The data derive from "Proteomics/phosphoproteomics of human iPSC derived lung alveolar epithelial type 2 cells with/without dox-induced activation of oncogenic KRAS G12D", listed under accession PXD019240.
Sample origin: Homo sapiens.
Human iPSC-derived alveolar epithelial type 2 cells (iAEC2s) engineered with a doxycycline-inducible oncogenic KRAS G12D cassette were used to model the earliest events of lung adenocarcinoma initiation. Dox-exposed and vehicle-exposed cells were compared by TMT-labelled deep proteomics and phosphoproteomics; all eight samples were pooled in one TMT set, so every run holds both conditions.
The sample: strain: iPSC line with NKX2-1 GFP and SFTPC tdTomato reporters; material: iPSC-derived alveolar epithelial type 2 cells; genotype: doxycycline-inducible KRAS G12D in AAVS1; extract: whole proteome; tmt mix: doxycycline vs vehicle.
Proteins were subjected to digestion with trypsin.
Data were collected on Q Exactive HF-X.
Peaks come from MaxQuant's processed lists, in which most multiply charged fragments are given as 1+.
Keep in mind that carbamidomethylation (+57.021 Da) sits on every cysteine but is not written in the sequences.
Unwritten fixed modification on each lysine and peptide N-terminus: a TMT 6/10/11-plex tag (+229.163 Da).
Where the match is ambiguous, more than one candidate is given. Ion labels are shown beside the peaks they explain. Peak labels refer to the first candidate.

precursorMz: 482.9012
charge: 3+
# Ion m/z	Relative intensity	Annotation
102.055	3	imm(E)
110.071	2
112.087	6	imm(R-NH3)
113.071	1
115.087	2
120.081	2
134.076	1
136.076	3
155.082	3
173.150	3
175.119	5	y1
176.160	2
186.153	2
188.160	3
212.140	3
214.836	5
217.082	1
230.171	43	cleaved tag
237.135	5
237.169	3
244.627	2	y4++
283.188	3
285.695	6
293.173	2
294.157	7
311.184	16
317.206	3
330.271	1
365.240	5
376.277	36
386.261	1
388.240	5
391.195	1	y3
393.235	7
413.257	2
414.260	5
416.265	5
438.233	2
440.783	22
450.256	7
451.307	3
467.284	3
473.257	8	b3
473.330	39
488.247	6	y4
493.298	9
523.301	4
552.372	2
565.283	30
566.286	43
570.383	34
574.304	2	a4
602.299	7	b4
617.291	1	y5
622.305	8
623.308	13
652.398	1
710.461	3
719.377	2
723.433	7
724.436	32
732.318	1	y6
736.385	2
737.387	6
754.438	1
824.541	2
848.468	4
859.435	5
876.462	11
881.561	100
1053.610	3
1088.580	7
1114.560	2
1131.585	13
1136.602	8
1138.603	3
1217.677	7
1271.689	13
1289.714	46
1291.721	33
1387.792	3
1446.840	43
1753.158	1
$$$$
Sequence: AGDEIDEPSER - 90%
Error: -1.3 ppm; Explained intensity: 11%; Backbone bonds with an ion: 7 of 10; Protein: Zinc finger protein 512 (ZNF512, Q96ME7); Location: 228-238; Residues whose order the peaks leave open: A1-D3, S9-E10